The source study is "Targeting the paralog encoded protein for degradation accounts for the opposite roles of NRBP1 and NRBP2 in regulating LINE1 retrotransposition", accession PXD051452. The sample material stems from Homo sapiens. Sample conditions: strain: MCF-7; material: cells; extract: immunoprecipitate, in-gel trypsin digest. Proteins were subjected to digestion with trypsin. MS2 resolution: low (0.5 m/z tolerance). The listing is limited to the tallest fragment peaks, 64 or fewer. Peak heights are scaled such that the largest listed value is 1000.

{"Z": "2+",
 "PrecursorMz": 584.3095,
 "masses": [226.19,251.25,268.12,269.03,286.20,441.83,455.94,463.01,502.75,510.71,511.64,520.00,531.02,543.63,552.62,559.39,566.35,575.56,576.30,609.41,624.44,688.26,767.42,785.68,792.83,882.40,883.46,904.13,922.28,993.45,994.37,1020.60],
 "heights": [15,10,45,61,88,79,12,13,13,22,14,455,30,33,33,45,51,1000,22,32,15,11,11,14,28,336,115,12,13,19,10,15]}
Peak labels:
559.39 y(5)
882.40 y(8)
441.83 y(8)^2+
520.00 y(9)^2+
286.20 b(2)
609.41 b(5)
268.12 b(2)-H2O
269.03 b(2)-NH3
575.56 parent-H2O^2+
883.46 y(8) isotope
Top candidate: ERPPEE[+14.0157]VAAR - 85%
Modifications: methylation on E6
Formula: C49H82N16O17
Calculated mass: 1166.6044 Da
Species: Homo sapiens
Precursor neutral mass: 1166.604 Da
Residues whose order the peaks leave open: P3-E5, E6-R10